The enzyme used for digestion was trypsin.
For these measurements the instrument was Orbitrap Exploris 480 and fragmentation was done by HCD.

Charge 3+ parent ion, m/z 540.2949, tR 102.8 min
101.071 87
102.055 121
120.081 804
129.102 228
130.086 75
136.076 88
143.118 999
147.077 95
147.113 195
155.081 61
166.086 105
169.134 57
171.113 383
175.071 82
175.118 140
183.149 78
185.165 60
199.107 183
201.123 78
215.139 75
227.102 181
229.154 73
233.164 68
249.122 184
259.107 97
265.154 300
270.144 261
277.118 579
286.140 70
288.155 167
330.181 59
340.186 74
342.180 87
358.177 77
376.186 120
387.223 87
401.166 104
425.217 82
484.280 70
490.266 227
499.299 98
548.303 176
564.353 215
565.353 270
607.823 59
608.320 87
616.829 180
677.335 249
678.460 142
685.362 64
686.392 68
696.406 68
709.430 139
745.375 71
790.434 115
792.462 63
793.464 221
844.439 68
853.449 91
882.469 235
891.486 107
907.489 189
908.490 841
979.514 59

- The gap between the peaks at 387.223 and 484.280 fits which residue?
  Taking the difference yields 97.057, in agreement with proline (P), residue mass 97.053.

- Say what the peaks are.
  147.11	y1
548.30	y5
790.43	y7
891.49	y8
616.83	y11 2+
175.07	b2
288.16	b3
387.22	b4
484.28	b5
129.10	y1-H2O
130.09	y1-NH3
607.82	y11-H2O 2+
608.32	y11-NH3 2+
270.14	b3-H2O
147.08	a2
342.18	int. PPF
101.07	imm. Q
102.06	imm. E
120.08	imm. F

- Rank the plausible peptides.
  * SSLVPPFTLETATQK: 99%
Likely also present: GIDDIYLLR (2+, m/z 539.30): b2 171.11, y1 175.12, b3 286.14, b4 401.17, y4 564.35, y6 792.46, y7 907.49